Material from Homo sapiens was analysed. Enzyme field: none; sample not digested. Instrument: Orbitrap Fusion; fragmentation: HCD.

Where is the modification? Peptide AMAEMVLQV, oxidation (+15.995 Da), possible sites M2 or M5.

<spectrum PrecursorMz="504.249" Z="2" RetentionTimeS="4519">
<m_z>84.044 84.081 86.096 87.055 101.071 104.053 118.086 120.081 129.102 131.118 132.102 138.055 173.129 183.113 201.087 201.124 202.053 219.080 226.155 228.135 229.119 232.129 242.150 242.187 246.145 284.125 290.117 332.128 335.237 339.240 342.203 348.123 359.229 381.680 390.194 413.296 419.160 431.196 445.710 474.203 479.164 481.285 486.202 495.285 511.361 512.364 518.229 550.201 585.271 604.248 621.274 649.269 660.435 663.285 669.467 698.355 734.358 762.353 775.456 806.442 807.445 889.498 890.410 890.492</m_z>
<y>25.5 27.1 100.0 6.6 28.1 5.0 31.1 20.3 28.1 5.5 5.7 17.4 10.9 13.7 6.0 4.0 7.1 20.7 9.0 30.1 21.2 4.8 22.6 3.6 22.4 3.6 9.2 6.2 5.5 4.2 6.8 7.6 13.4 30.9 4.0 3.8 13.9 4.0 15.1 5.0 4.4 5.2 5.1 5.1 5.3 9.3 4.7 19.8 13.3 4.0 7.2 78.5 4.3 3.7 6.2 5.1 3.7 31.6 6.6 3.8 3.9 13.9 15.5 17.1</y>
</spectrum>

So it is M2: AM[+15.9949]AEMVLQV. The signal assigned to b(2)+ at 219.080, b(3)+ at 290.117 and b(4)+ at 419.160 is compatible with M2 and not with M5.

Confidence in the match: 0.99
Explained peaks:
84.044: imm E-H2O
86.096: imm L/I
101.071: imm Q
104.053: imm M
118.086: y(1)+
201.087: int(AE)
219.080: b(2)+
228.135: y(2)-H2O+
229.119: y(2)-NH3+
242.150: int(LQ)
246.145: y(2)+
290.117: b(3)+
332.128: int(AEM)
342.203: y(3)-NH3+
348.123: int(M[+15.9949]AE)
359.229: y(3)+
419.160: b(4)+
431.196: int(AEMV)
479.164: int(M[+15.9949]AEM)
486.202: b(5)-CH4SO+
550.201: b(5)+
585.271: b(6)-CH4SO+
621.274: a(6)+
649.269: b(6)+
698.355: b(7)-CH4SO+
734.358: a(7)+
762.353: b(7)+
890.410: b(8)+